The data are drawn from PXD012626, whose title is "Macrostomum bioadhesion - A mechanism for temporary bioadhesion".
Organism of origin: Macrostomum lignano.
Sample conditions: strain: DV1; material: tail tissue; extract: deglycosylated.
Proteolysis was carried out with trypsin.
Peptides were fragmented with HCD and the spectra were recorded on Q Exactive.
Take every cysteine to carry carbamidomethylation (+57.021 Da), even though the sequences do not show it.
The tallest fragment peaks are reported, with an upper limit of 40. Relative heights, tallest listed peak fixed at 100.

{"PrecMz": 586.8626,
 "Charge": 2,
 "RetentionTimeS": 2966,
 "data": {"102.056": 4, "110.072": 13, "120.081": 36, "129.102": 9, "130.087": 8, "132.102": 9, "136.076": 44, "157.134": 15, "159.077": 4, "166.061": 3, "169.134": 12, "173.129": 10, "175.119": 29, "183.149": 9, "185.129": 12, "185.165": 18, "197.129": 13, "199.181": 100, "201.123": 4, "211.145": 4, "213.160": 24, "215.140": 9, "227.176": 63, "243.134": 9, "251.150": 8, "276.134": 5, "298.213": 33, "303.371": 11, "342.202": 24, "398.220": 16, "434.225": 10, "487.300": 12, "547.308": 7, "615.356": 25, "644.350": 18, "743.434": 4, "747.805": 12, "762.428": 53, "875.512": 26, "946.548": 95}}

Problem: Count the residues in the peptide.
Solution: 10 residues.

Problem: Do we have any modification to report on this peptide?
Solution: None.

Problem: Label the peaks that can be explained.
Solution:
m/z 120.08: imm F
m/z 157.13: int IA-CO
m/z 175.12: y1+
m/z 185.13: int IA
m/z 199.18: a2+
m/z 227.18: b2+
m/z 276.13: int FQ
m/z 298.21: b3+
m/z 487.30: y4+
m/z 615.36: y5+
m/z 762.43: y6+
m/z 875.51: y7+
m/z 946.55: y8+

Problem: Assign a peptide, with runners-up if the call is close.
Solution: IIALFQAQIR
P(correct): 0.99
Probably co-isolated: IHFPLATYAPVISAEK, 3+, precursor 586.33. Ions: b2+ 251.15, b3+ 398.22, y4+ 434.23, y5+ 547.31, y7+ 743.43